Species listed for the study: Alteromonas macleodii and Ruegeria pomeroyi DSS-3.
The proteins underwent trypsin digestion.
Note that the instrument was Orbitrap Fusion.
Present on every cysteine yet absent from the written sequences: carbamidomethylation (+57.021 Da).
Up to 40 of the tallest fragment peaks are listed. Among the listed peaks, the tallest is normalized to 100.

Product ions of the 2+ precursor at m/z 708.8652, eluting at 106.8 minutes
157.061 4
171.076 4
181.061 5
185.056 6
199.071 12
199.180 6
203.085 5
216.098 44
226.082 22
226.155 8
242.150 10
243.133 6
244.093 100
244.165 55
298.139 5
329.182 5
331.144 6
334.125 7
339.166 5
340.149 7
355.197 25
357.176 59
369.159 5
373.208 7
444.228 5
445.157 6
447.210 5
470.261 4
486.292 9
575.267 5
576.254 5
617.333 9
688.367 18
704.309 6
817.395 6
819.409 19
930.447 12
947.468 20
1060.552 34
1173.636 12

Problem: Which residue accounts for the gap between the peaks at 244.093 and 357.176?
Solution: A gap of 113.083 fits leucine or isoleucine (L/I), residue mass 113.084.

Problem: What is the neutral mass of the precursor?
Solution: It comes to 1415.716 Da, via (m/z − 1.00728) × 2.

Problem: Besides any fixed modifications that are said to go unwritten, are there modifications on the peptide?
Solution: No modifications to list.

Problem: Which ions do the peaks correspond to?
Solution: y2 +PK (244.165) | y3 +E (373.208) | y4 +L (486.292) | y5 +M (617.333) | y6 +A (688.367) | y7 +M (819.409) | y8 +Q (947.468) | y9 +L (1060.552) | y10 +I (1173.636) | b2 +NE (244.093) | b3 +I (357.176) | b4 +L (470.261) | y2-H2O (226.155) | y3-H2O (355.197) | y8-NH3 (930.447) | b2-H2O (226.082) | b3-H2O (339.166) | b3-NH3 (340.149) | a2 (216.098) | a3 (329.182) | internal MA (203.085) | internal LQ (242.150) | internal EI (243.133) | internal QMA (331.144) | internal MAM (334.125) | internal LQMA (444.228) | internal MAML (447.210)

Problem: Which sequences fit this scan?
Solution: NEILQMAMLEPK (near certain, 99%)

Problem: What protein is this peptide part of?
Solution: FeS assembly ATPase SufC (sufC, Q5LRV5, Ruegeria pomeroyi), residues 156 to 167.